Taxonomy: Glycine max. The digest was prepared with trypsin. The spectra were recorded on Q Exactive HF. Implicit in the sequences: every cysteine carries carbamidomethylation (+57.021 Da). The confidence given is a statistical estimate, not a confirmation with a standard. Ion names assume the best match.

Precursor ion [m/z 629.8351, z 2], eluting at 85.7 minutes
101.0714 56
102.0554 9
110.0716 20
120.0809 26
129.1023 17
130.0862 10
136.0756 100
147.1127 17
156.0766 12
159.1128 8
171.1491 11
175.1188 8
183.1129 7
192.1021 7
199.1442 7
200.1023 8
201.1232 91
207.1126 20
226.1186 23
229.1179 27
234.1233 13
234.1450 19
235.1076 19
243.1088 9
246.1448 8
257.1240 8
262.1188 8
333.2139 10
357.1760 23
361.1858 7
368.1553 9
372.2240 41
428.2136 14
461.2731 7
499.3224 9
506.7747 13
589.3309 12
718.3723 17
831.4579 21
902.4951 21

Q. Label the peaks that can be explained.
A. 201.1232 (a2); 101.0714 (immonium Q); 229.1179 (b2); 357.1760 (b3); 831.4579 (y7); 902.4951 (y8); 234.1450 (y2); 147.1127 (y1); 129.1023 (y1-H2O); 718.3723 (y6); 428.2136 (b4); 506.7747 (y9-H2O++); 589.3309 (y5); 333.2139 (y3); 130.0862 (y1-NH3); 102.0554 (immonium E); 461.2731 (y4)

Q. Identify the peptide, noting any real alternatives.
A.
* DLQALEQQVSK [confident]

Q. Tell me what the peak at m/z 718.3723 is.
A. mz=718.3723; ion=y6; description=the last 6 residues (EQQVSK), charge 1+